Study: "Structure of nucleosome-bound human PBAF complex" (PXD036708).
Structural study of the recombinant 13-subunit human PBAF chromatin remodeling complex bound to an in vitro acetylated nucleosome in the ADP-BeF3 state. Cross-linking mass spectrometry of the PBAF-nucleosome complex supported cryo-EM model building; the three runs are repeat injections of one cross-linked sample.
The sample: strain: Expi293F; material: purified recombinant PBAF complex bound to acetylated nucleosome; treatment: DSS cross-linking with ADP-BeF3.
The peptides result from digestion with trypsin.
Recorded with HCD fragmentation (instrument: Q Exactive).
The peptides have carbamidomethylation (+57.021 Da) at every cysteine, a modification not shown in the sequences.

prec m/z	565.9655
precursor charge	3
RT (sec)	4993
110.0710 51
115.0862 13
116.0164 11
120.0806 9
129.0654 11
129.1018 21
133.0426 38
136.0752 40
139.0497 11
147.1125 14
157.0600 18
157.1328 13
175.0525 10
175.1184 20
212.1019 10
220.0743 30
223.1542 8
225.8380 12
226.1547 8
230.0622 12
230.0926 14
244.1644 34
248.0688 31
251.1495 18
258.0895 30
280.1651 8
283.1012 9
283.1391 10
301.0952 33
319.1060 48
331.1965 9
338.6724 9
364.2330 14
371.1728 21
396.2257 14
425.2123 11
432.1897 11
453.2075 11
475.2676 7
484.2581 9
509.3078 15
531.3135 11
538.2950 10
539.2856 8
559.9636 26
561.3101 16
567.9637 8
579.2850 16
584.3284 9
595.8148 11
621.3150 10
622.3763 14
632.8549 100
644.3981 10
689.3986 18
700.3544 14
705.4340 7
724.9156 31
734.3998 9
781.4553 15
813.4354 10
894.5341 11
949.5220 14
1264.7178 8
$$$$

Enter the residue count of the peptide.
Length: 15 residues.

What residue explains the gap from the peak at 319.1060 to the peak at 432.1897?
The distance between the peaks is 113.0837, which fits the residue mass of leucine or isoleucine (L/I), 113.0841.

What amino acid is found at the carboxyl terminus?
Lysine (K).

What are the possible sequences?
CSALPCLLHLLSSPK (prob. 99%)

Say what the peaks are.
110.0710 imm(H), 129.1018 y1-H2O, 133.0426 a1, 147.1125 y1, 220.0743 a2, 223.1542 LH-CO internal, 226.1547 y2-H2O, 244.1644 y2, 248.0688 b2, 251.1495 LH internal, 258.0895 PC internal, 301.0952 b3-H2O, 319.1060 b3, 331.1965 y3, 364.2330 LLH internal, 371.1728 LPC internal, 432.1897 b4, 484.2581 LPCL internal, 531.3135 y5, 559.9636 precursor-H2O^3, 584.3284 y10^2, 621.3150 PCLLH internal, 632.8549 y11^2, 644.3981 y6, 689.3986 y12^2, 724.9156 y13^2, 734.3998 PCLLHL internal, 781.4553 y7, 894.5341 y8

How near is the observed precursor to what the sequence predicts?
m/z calculated: 565.9689. Resulting error: -6.0 ppm.

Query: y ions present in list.
y1, y2, y3, y5, y6, y7, y8, y10, y11, y12 and y13.

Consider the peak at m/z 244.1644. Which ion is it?
mz=244.1644; ion=y2; description=the last 2 residues (PK), charge 1+